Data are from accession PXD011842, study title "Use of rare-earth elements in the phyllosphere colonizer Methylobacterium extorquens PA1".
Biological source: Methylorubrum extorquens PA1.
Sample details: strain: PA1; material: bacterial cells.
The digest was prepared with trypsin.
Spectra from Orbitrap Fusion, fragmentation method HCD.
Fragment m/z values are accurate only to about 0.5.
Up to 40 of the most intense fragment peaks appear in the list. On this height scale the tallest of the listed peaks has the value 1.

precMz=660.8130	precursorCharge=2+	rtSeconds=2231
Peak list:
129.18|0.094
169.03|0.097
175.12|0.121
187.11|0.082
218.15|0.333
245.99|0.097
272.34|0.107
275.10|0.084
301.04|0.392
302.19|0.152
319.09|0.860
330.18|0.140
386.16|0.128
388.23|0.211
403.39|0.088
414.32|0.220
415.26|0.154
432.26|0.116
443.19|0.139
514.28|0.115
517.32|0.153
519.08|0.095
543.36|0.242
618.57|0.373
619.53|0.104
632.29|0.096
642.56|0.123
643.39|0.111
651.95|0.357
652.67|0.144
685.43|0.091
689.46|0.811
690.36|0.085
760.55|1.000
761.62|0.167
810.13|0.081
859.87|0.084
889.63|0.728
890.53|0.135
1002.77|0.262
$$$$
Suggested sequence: C(cam)GTLEAATEAAAR
Match probability: 99%
Modifications: carbamidomethylation on C1; Monoisotopic mass: 1319.6140 Da; Share of listed intensity explained: 76%; Organism: Methylorubrum extorquens; Precursor neutral mass: 1319.611 Da
Peak assignments: 175.12 y(1), 218.15 b(2), 301.04 b(3)-H2O or y(6)-H2O²⁺, 319.09 b(3), 388.23 y(4), 414.32 b(4)-H2O, 432.26 b(4), 517.32 y(5), 543.36 b(5)-H2O, 618.57 y(6), 619.53 y(6) M+1, 632.29 b(6), 651.95 precursor-H2O²⁺, 685.43 b(7)-H2O, 689.46 y(7), 690.36 y(7) M+1, 760.55 y(8), 761.62 y(8) M+1, 889.63 y(9), 890.53 y(9) M+1, 1002.77 y(10)